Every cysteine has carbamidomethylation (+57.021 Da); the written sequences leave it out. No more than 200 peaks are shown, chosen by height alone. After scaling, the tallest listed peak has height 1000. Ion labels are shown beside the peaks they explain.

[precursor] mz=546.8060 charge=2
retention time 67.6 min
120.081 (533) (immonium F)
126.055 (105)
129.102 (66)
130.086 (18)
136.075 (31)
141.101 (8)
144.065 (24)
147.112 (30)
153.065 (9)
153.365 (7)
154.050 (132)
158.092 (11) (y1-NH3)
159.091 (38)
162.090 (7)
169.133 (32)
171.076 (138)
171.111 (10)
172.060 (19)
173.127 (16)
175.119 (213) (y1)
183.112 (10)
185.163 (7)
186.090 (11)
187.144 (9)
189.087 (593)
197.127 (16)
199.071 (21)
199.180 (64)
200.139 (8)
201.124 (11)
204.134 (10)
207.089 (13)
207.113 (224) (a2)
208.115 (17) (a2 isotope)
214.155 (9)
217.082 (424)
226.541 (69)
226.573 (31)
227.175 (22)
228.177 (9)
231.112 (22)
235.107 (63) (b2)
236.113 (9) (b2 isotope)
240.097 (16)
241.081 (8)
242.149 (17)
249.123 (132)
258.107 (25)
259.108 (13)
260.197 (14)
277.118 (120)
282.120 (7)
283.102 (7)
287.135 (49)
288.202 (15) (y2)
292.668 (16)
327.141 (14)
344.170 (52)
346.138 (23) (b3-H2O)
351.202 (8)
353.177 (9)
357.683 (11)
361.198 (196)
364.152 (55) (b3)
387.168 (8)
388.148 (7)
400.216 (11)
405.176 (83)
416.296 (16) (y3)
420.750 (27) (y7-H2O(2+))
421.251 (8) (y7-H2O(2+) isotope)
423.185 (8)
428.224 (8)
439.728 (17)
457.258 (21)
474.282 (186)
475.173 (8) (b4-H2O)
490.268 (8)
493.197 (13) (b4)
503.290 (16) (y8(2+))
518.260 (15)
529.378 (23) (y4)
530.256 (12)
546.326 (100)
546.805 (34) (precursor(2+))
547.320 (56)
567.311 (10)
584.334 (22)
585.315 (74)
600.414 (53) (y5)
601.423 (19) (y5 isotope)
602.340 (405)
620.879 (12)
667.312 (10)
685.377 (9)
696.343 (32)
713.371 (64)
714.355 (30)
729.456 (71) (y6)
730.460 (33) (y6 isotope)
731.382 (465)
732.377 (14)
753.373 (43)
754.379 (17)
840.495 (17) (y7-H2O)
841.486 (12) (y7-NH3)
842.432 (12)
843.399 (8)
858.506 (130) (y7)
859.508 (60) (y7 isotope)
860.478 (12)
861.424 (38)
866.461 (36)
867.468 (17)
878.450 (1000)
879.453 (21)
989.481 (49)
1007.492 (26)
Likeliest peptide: SFEEALKLR, secure
Mods: none
Formula: C49H81N13O15
Theoretical neutral mass: 1091.5975 Da
Error: -0.1 ppm
Intensity explained: 23%
Bond coverage: 8 of 8
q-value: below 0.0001
Cleavage: one end was not made by the enzyme
Residues the ladder does not order: none

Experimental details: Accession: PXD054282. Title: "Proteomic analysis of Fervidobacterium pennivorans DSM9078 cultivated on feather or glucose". Sample organism: Fervidobacterium pennivorans DSM 9078. The sample: strain: DSM 9078; genome: CP003260. The sample was digested using trypsin. Instrument of acquisition: Orbitrap Exploris 480.